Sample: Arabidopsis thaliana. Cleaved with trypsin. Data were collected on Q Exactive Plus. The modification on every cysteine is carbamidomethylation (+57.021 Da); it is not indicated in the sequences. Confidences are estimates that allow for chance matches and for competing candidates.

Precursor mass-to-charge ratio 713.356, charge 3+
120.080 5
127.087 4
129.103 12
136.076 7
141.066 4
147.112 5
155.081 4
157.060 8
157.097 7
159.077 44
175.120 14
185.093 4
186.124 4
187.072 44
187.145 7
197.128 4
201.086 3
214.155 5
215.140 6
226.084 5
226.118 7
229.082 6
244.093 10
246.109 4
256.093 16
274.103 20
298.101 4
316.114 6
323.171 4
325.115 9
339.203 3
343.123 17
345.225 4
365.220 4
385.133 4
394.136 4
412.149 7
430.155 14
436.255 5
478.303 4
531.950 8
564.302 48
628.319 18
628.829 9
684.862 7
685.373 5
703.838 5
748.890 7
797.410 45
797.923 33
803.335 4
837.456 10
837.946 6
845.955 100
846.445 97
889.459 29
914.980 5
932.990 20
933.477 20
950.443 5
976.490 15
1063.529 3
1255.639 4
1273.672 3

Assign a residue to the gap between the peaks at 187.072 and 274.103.
The match is serine (S): gap 87.031, residue mass 87.032.

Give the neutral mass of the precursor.
2137.046 Da, calculated as (m/z − 1.00728) × 3.

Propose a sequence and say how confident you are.
1. DASSSPPQLPEIEENRNVR (99%)

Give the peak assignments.
157.097 int(SP-CO), 159.077 a2, 175.120 y1, 185.093 int(SP), 187.072 b2, 226.084 int(EN-H2O), 226.118 int(PQ), 244.093 int(EN), 246.109 a3, 256.093 b3-H2O, 274.103 b3, 323.171 int(PPQ), 339.203 int(PQL), 343.123 b4-H2O, 430.155 b5-H2O, 436.255 int(PPQL), 628.319 y10²⁺, 684.862 y11²⁺, 748.890 y12²⁺, 797.410 y13²⁺, 845.955 y14²⁺, 889.459 y15²⁺, 932.990 y16²⁺, 976.490 y17²⁺, 1255.639 y10

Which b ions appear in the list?
b2 and b3.

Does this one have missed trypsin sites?
The missed-cleavage count is 1, with no cut after R16.

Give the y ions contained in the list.
y1, y10, y11, y12, y13, y14, y15, y16 and y17.

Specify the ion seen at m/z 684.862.
The signal at m/z 684.862 corresponds to y11²⁺, namely the last 11 residues (LPEIEENRNVR), charge 2+.